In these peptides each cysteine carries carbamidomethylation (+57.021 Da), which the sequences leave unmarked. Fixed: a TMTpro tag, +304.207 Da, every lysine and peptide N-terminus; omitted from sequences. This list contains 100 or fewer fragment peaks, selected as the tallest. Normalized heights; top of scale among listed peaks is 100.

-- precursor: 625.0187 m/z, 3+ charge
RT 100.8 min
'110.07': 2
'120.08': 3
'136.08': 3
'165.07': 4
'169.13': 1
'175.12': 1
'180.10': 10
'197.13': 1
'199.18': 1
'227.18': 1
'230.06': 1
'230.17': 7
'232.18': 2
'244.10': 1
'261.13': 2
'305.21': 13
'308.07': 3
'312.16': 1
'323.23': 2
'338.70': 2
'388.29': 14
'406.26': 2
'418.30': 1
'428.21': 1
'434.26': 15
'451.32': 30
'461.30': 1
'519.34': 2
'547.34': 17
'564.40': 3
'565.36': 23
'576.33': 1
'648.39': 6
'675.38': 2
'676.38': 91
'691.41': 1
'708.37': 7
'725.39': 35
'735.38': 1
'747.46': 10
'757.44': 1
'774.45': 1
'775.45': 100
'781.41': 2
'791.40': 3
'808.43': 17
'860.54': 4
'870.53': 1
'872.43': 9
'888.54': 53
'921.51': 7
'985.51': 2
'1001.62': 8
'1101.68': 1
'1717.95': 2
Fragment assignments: [(199.18, "internal-LL-28"), (227.18, "internal-LL"), (261.13, "internal-LM(ox)"), (305.21, "cleaved tag"), (308.07, "internal-M(ox)C"), (406.26, "a1"), (428.21, "y4-17^2"), (434.26, "b1"), (451.32, "y1"), (519.34, "a2"), (547.34, "b2"), (565.36, "y2"), (648.39, "a3"), (676.38, "b3"), (708.37, "y3-17"), (725.39, "y3"), (747.46, "a4"), (757.44, "b4-18"), (775.45, "b4"), (808.43, "y4-64"), (860.54, "a5"), (870.53, "b5-18"), (872.43, "y4"), (888.54, "b5"), (921.51, "y5-64"), (985.51, "y5"), (1001.62, "b6")]
Possible sequences:
  ELEVLLM(ox)CNK (prob. 0.99)
Modified residues: oxidation on M7
Molecular formula: C69[13C]14H143N15[15N]4O24S2
Theoretical neutral mass: 1872.0346 Da
Share of listed intensity explained: 86%
Backbone bonds with an ion: 9 of 9
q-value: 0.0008
Source protein: Large ribosomal subunit protein eL32 (Rpl32, P62911)
Residues: 84-93
Protein's organism: Mus musculus
Order not shown by the fragments: none

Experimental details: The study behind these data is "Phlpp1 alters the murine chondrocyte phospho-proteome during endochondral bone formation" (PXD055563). Source organism: Mus musculus. Experimental condition: material: chondrocytes; extract: total protein (unenriched); fraction: 07. The digesting enzyme was trypsin. The instrument used was Orbitrap Fusion Lumos.